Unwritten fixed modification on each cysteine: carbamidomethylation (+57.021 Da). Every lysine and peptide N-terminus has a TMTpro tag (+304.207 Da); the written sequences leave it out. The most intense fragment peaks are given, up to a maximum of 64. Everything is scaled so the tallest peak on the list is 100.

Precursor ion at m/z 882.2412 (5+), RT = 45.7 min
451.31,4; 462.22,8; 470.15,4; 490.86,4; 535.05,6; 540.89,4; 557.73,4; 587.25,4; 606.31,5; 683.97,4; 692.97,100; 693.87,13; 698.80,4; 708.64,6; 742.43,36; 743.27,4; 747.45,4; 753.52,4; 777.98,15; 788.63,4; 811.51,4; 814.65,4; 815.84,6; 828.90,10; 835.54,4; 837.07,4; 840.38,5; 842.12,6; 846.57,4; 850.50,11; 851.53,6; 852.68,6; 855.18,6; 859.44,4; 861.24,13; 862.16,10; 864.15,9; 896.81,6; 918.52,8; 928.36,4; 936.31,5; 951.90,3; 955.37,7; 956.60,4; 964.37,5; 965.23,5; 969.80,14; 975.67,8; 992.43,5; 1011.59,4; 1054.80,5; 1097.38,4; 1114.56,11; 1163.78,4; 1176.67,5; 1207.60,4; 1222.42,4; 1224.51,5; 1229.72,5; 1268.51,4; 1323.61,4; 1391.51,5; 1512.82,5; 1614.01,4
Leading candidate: NAEQNGPVDGQGDNPGPQAAEQGTDTAVPSDSDKK
Confidence in the match: good
PTMs: only the fixed ones
Elemental formula: C164[13C]21H295N47[15N]6O70
Monoisotopic mass: 4406.1680 Da
Error: +0.4 ppm
Bonds covered: 10 of 34
Protein: Heat shock 70 kDa protein 4 (HSPA4, P34932)
Protein's organism: Homo sapiens
Peak assignments:
  451.31 y1
  692.97 y7^2
  742.43 y8^2
  777.98 y9^2
  828.90 y10^2
  747.45 b4
  861.24 b5
  918.52 b6
  1114.56 b8
  1229.72 b9
  462.22 a2

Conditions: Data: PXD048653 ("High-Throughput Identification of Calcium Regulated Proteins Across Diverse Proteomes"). The sample comes from Homo sapiens. Recorded for this sample: strain: HEK293T; material: cell lysate, soluble fraction after heating; treatment: thermal gradient 42-62 °C (PISA); fraction: 3. Enzyme: trypsin. MS instrument: Orbitrap Eclipse | fragmentation: CID. The fragment scans are low resolution (about ±0.5 m/z).